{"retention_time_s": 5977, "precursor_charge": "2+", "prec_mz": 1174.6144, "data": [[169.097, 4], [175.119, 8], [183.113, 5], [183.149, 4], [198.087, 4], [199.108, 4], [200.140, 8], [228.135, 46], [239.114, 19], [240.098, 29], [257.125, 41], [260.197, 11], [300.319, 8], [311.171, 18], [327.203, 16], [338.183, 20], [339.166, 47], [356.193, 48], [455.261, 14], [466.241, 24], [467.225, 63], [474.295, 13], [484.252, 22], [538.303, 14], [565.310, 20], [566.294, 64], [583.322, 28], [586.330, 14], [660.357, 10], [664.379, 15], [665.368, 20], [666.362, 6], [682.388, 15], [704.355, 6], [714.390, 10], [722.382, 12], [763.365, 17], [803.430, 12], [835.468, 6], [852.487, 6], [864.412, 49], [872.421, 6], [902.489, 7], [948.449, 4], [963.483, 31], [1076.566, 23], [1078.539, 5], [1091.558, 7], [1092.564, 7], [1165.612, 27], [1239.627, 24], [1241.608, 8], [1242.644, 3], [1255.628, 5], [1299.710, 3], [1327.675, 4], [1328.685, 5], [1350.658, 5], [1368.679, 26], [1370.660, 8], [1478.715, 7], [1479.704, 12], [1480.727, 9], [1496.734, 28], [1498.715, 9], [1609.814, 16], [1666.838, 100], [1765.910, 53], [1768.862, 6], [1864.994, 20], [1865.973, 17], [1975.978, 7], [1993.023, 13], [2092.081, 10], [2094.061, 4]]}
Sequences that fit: {"QQVQVVGLQEYLVTCADDVIK": "very strong"}
PTMs: none
Calculated monoisotopic mass: 2347.2093 Da
Mass error: +2.1 ppm
Organism: Mus musculus
Precursor neutral mass: 2347.214 Da
Order not shown by the fragments: A16-D17, D18-V19, I20-K21
Fragment assignments: internal-QV-CO = 200.14; internal-QV = 228.14; b2-H2O = 239.11; b2-NH3 = 240.10; b2 = 257.13; y2 = 260.20; internal-VQV = 327.20; b3-H2O = 338.18; b3-NH3 = 339.17; b3 = 356.19; internal-QVQV = 455.26; b4-H2O = 466.24; b4-NH3 = 467.23; y4 = 474.30; b4 = 484.25; b5-H2O = 565.31; b5-NH3 = 566.29; b5 = 583.32; y6 = 660.36; b6-H2O = 664.38; b6-NH3 = 665.37; b6 = 682.39; b7-NH3 = 722.38; y7 = 763.37; b8-NH3 = 835.47; b8 = 852.49; y8 = 864.41; y9 = 963.48; y10 = 1076.57; b10-NH3 = 1092.56; precursor-H2O(2+) = 1165.61; y11 = 1239.63; b11-NH3 = 1255.63; y12-H2O = 1350.66; y12 = 1368.68; y13-H2O = 1478.72; y13-NH3 = 1479.70; y13 = 1496.73; y14 = 1609.81; y15 = 1666.84; y16 = 1765.91; y18 = 1993.02

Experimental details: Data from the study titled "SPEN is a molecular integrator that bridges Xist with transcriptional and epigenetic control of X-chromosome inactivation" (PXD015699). The analysed material came from Mus musculus. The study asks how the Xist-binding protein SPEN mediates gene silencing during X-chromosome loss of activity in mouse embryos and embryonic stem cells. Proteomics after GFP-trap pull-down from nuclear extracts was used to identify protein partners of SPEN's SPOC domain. Sample conditions: material: nuclear extract; extract: GFP-trap immunoprecipitate. The digesting enzyme was trypsin. How were the spectra acquired? On Q Exactive HF-X, using HCD.